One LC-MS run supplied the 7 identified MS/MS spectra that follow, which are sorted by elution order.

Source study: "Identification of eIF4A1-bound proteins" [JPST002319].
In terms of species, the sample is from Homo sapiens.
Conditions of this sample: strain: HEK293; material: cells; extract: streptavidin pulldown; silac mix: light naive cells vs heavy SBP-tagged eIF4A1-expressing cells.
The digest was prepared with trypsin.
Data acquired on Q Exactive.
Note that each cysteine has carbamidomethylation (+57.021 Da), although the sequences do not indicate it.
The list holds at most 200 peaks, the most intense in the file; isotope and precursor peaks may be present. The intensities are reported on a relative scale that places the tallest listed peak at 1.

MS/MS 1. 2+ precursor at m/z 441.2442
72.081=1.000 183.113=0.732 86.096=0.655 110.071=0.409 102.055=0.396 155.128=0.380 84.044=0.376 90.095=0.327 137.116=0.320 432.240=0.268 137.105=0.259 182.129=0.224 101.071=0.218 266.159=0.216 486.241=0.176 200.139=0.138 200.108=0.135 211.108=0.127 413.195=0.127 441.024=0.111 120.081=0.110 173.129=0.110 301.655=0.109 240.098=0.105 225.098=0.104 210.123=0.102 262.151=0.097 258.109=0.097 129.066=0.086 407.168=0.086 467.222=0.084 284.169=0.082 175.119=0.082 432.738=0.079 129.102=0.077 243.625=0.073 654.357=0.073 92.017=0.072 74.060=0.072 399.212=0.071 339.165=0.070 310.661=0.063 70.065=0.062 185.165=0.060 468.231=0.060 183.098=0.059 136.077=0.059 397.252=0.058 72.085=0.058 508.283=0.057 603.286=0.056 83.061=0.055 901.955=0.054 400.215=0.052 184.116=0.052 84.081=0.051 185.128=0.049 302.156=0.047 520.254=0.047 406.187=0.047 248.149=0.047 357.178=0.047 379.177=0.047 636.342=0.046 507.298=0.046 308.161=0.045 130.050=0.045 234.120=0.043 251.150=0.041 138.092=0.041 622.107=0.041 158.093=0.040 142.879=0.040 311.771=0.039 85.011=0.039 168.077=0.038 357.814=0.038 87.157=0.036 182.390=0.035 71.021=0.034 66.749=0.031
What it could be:
1. QVEQLEK[Label:13C(6)15N(2)] | near certain
Peak labels: 155.128 = y1 | 284.169 = y2 | 397.252 = y3 | 654.357 = y5 | 357.178 = b3 | 137.116 = y1-H2O | 266.159 = y2-H2O | 508.283 = y4-NH3 | 636.342 = y5-H2O | 210.123 = b2-H2O | 211.108 = b2-NH3 | 339.165 = b3-H2O | 467.222 = b4-H2O | 101.071 = a1 | 200.139 = a2 | 432.240 = p-H2O++ | 72.081 = immonium V | 84.044 = immonium E-H2O | 86.096 = immonium L/I | 102.055 = immonium E | 432.738 = p-H2O++ iso1

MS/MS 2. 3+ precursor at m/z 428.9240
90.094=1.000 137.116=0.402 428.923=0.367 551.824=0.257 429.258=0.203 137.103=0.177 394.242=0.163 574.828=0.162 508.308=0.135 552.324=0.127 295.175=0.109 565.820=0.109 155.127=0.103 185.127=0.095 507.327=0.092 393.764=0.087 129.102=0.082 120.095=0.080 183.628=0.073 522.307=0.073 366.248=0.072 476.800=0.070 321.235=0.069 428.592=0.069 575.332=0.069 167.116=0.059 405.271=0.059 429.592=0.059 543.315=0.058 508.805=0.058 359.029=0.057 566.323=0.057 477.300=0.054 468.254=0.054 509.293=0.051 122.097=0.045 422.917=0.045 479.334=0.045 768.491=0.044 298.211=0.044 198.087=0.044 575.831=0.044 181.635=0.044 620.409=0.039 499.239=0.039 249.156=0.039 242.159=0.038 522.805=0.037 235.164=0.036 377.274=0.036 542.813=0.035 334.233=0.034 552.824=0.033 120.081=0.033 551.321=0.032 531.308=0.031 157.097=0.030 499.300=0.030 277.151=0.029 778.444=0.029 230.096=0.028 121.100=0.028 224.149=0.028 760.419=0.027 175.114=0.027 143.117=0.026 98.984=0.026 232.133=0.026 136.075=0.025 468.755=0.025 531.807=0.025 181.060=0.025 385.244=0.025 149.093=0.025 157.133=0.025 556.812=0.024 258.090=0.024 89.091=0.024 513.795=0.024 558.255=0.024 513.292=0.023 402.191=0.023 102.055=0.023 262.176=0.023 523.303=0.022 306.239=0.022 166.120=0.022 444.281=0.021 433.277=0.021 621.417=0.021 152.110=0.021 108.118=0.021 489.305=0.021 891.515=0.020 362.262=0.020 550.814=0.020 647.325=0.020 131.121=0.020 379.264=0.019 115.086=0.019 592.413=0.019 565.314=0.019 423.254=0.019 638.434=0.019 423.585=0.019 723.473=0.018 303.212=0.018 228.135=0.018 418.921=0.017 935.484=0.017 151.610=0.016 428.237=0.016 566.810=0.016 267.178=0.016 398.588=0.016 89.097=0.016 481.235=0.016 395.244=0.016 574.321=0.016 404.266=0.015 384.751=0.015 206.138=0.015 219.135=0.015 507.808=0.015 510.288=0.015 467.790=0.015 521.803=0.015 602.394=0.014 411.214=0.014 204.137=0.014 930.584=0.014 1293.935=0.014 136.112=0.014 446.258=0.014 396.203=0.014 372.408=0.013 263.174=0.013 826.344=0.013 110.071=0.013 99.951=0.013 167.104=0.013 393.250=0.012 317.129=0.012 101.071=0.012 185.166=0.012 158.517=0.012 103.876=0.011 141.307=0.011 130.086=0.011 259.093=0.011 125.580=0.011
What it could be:
1. R[Label:13C(6)15N(4)]QVLIR[Label:13C(6)15N(4)]PCSK[Label:13C(6)15N(2)] | near certain
Peak labels: 155.127 = y1 | 242.159 = y2 | 402.191 = y3 | 499.239 = y4 | 778.444 = y6 | 891.515 = y7 | 446.258 = y7++ | 295.175 = b2 | 394.242 = b3 | 507.327 = b4 | 620.409 = b5 | 393.764 = b6++ | 522.307 = b8++ | 565.820 = b9++ | 137.116 = y1-H2O | 224.149 = y2-H2O | 481.235 = y4-H2O | 760.419 = y6-H2O | 550.814 = y9-H2O++ | 551.321 = y9-NH3++ | 602.394 = b5-H2O | 385.244 = b6-NH3++ | 513.292 = b8-H2O++ | 513.795 = b8-NH3++ | 556.812 = b9-H2O++ | 267.178 = a2 | 366.248 = a3 | 479.334 = a4 | 592.413 = a5 | 422.917 = p-H2O+++ | 428.923 = p+++ | 101.071 = immonium Q | 395.244 = b3 iso1 | 423.254 = p-H2O+++ iso1 | 423.585 = p-H2O+++ iso2 | 429.258 = p+++ iso1 | 429.592 = p+++ iso2 | 522.805 = b8++ iso1 | 523.303 = b8++ iso2 | 566.323 = b9++ iso1 | 621.417 = b5 iso1

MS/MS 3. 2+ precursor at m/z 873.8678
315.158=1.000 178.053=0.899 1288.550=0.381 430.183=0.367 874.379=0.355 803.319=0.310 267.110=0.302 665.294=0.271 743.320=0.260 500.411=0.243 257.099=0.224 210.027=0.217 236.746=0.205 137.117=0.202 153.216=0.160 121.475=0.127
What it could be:
1. YSAHEQEVNCVDCK[Label:13C(6)15N(2)] | very likely
Peak labels: 315.158 = y2 | 430.183 = y3 | 803.319 = y6 | 1288.550 = y10 | 137.117 = y1-H2O

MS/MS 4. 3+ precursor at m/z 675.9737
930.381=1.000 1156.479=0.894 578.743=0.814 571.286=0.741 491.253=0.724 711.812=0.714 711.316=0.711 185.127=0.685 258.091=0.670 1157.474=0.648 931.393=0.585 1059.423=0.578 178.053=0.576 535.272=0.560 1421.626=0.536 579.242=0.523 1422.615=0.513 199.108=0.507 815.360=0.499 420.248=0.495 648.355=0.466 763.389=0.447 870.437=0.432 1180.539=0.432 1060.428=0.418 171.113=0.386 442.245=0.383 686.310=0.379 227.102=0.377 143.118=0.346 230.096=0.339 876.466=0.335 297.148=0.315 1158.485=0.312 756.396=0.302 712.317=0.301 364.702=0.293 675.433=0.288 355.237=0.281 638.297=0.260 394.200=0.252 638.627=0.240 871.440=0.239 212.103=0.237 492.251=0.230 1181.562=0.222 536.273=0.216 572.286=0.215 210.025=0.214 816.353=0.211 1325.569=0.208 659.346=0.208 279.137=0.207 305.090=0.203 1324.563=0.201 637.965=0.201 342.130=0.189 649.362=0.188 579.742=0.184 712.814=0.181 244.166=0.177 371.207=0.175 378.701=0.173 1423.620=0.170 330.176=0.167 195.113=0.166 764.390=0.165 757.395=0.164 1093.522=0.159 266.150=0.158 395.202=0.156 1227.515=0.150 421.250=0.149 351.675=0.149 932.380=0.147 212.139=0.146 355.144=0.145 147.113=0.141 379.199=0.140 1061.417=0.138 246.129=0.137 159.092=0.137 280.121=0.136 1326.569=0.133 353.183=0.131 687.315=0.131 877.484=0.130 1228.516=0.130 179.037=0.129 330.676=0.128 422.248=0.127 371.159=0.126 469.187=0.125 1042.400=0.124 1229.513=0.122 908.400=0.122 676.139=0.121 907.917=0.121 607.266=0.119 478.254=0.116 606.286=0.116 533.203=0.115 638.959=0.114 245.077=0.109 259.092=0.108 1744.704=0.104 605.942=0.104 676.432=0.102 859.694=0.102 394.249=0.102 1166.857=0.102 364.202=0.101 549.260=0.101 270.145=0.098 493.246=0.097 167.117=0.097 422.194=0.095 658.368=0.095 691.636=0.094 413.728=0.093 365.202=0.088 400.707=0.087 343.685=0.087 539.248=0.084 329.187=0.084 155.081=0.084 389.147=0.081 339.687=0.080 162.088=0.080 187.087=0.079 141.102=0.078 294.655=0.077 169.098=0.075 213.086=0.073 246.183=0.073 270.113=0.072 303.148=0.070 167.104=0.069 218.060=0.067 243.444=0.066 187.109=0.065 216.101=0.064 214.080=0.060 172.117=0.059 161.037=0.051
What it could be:
1. GGPPCK[Label:13C(6)15N(2)]PPAPEDEDEAWR[Label:13C(6)15N(4)] | near certain
Peak labels: 185.127 = y1 | 371.207 = y2 | 442.245 = y3 | 571.286 = y4 | 686.310 = y5 | 815.360 = y6 | 930.381 = y7 | 1059.423 = y8 | 1156.479 = y9 | 578.743 = y9++ | 1227.515 = y10 | 1324.563 = y11 | 1421.626 = y12 | 711.316 = y12++ | 907.917 = y15++ | 637.965 = y16+++ | 212.103 = b3 | 469.187 = b5 | 303.148 = b6++ | 351.675 = b7++ | 870.437 = b9 | 606.286 = b12++ | 167.117 = y1-H2O | 1042.400 = y8-NH3 | 266.150 = PPA internal | 342.130 = PED internal | 355.144 = PPC internal | 394.200 = PCK[Label:13C(6)15N(2)] internal | 491.253 = PPCK[Label:13C(6)15N(2)] internal | 659.346 = PCK[Label:13C(6)15N(2)]PPA internal | 159.092 = immonium W | 492.251 = PPCK[Label:13C(6)15N(2)] internal iso1 | 572.286 = y4 iso1 | 579.242 = y9++ iso1 | 579.742 = y9++ iso2 | 638.297 = y16+++ iso1 | 638.627 = y16+++ iso2 | 638.959 = y16+++ iso3 | 687.315 = y5 iso1 | 711.812 = y12++ iso1 | 712.317 = y12++ iso2 | 712.814 = y12++ iso3 | 871.440 = b9 iso1 | 1060.428 = y8 iso1 | 1157.474 = y9 iso1 | 1158.485 = y9 iso2 | 1228.516 = y10 iso1 | 1229.513 = y10 iso2 | 1325.569 = y11 iso1 | 1326.569 = y11 iso2

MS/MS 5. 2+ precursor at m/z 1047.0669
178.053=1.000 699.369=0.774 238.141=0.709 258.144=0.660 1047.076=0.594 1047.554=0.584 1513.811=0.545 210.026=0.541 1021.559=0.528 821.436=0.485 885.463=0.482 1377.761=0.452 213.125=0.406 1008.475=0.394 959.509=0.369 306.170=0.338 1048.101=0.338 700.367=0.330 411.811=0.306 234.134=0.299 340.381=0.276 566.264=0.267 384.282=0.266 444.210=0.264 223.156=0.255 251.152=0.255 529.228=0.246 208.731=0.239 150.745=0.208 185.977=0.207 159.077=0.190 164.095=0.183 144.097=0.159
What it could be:
1. SAVADK[Label:13C(6)15N(2)]HELLSLASSNHLGK[Label:13C(6)15N(2)] | very likely
Peak labels: 821.436 = y8 | 1021.559 = y10 | 1513.811 = y14 | 159.077 = b2 | 258.144 = b3 | 444.210 = b5 | 959.509 = b9 | 699.369 = b7-H2O | 1047.076 = p++ | 700.367 = b7-H2O iso1

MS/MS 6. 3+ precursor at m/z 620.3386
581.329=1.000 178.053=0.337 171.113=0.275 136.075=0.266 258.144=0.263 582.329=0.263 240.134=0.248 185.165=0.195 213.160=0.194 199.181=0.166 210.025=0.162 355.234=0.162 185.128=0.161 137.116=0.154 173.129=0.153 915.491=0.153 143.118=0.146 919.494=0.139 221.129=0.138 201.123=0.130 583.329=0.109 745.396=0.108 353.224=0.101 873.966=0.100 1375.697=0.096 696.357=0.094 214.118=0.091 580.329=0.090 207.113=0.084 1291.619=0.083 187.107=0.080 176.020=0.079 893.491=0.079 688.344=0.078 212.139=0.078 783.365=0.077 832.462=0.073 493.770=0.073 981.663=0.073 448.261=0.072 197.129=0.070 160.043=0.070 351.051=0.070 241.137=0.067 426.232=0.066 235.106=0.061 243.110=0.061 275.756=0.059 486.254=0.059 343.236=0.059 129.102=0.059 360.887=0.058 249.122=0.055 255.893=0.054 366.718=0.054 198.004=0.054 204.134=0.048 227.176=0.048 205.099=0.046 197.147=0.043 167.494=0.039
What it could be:
1. IGSLIDVNQSK[Label:13C(6)15N(2)]DPEGLR[Label:13C(6)15N(4)] | near certain
Peak labels: 185.128 = y1 | 355.234 = y3 | 581.329 = y5 | 696.357 = y6 | 832.462 = y7 | 919.494 = y8 | 1375.697 = y12 | 688.344 = y12++ | 171.113 = b2 | 258.144 = b3 | 240.134 = b3-H2O | 353.224 = b4-H2O | 143.118 = a2 | 241.137 = b3-H2O iso1 | 582.329 = y5 iso1 | 583.329 = y5 iso2

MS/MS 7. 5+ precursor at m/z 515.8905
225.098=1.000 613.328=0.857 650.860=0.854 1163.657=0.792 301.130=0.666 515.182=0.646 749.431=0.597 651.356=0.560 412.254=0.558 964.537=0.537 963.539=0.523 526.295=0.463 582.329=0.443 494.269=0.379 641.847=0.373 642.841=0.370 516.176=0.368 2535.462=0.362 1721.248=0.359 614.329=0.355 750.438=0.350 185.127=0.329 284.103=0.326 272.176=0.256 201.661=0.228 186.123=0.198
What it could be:
1. IWNVHSVLNVLHSLVDK[Label:13C(6)15N(2)]SNINR[Label:13C(6)15N(4)] | very likely
Peak labels: 185.127 = y1 | 412.254 = y3 | 526.295 = y4 | 613.328 = y5 | 749.431 = y6 | 963.539 = y8 | 1163.657 = y10 | 582.329 = y10++ | 650.860 = y11++ | 641.847 = y11-H2O++ | 272.176 = a2 | 225.098 = HS internal | 301.130 = WN internal | 614.329 = y5 iso1 | 651.356 = y11++ iso1 | 750.438 = y6 iso1 | 964.537 = y8 iso1